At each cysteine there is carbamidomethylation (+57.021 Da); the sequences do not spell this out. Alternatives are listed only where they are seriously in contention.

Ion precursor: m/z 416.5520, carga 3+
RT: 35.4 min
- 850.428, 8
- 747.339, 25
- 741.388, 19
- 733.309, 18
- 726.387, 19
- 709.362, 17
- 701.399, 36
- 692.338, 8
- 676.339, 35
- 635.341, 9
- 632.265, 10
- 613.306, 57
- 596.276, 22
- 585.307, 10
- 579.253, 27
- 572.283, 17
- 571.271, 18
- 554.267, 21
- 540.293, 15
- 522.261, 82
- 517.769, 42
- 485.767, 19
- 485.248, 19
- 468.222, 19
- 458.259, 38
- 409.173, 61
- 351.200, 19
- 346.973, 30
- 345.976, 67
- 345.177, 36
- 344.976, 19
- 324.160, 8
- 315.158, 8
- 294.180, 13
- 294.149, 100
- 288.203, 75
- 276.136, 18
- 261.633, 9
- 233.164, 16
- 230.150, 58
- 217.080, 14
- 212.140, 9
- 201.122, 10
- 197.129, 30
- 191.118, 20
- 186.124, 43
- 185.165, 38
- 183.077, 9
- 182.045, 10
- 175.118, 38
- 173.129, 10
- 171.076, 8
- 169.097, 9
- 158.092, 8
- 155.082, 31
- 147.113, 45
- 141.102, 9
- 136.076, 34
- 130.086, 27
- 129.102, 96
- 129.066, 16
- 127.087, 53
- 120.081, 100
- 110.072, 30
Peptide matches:
  NVRDQLIDM(+15.99)K - firm, 99%
Mass error: +0.2 ppm | Explained intensity: 46% | Bond coverage: 7 of 9 | Organism: Felis catus | Residues whose order the peaks leave open: N1-V2, R3-D4
Fragment annotation: 294.149 y2 | 129.102 y1-H2O | 522.261 y4 | 409.173 y3 | 230.150 y2-CH4SO | 613.306 b5 | 147.113 y1 | 186.124 a2 | 517.769 y8++ | 458.259 y4-CH4SO | 345.177 y3-CH4SO | 130.086 y1-NH3 | 596.276 b5-NH3 | 485.248 b4 | 485.767 y8-CH4SO++ | 468.222 b4-NH3 | 726.387 b6 | 276.136 y2-H2O | 709.362 b6-NH3 | 585.307 a5 | 261.633 y4++ | 635.341 y5

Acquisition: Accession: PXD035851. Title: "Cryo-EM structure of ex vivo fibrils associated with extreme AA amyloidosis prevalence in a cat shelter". The sample comes from Felis catus. The sample: strain: domestic short hair; material: kidney; health: AA amyloidosis with renal failure; setting: animal shelter. The digestion used trypsin. Recorded with HCD fragmentation (instrument: Q Exactive).